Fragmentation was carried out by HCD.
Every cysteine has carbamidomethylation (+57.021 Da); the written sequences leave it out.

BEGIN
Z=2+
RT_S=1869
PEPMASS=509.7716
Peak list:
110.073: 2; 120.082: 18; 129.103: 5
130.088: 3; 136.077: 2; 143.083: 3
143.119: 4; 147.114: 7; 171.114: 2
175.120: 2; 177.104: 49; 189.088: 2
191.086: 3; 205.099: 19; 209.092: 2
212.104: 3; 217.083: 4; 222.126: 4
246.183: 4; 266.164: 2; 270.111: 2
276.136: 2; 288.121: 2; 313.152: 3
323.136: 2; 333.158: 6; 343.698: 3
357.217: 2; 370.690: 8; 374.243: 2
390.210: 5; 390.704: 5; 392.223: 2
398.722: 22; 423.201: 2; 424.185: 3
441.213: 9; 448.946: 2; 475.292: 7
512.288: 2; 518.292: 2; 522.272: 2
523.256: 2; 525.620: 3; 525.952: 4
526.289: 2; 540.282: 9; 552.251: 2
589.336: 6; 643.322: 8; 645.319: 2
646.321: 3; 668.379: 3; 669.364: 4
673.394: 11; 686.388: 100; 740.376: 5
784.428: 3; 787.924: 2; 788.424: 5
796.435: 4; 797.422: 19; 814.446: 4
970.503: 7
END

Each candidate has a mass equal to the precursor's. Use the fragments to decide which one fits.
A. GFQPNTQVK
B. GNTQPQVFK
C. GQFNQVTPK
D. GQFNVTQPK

A: GFQPNTQVK. Matching the b and y ions to the spectrum gives 10 for A, 1 for B, 4 for C and 4 for D.

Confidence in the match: 99%
Ions assigned: 120.082 -> imm(F) | 129.103 -> y1-H2O | 130.088 -> y1-NH3 | 147.114 -> y1 | 177.104 -> a2 | 205.099 -> b2 | 212.104 -> int PN | 246.183 -> y2 | 276.136 -> int FQ | 313.152 -> int PNT | 333.158 -> b3 | 343.698 -> y6^2 | 357.217 -> y3-NH3 | 374.243 -> y3 | 398.722 -> y7-H2O^2 | 441.213 -> int QPNT | 475.292 -> y4 | 540.282 -> int PNTQV | 589.336 -> y5 | 668.379 -> y6-H2O | 669.364 -> y6-NH3 | 686.388 -> y6 | 796.435 -> y7-H2O | 797.422 -> y7-NH3 | 814.446 -> y7